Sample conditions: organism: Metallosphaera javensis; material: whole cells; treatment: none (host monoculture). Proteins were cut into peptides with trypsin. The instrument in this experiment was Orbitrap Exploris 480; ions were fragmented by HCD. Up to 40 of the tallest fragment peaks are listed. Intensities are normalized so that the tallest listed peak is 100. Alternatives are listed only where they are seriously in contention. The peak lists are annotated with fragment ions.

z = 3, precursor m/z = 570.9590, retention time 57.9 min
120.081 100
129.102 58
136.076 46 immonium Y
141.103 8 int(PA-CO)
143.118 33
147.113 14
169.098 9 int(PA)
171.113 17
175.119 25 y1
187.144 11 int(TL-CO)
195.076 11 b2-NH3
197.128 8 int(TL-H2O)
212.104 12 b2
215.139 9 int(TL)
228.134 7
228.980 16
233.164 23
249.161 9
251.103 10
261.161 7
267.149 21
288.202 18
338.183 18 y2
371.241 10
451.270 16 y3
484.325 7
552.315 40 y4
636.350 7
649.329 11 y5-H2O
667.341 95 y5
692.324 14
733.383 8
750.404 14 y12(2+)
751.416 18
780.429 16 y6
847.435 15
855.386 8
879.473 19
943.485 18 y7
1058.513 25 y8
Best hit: NPAELKDYIDTLYR
Probability: 99%
PTMs: none; Molecular formula: C77H119N19O25; Calculated monoisotopic mass: 1709.8625 Da; Mass error: -4.3 ppm; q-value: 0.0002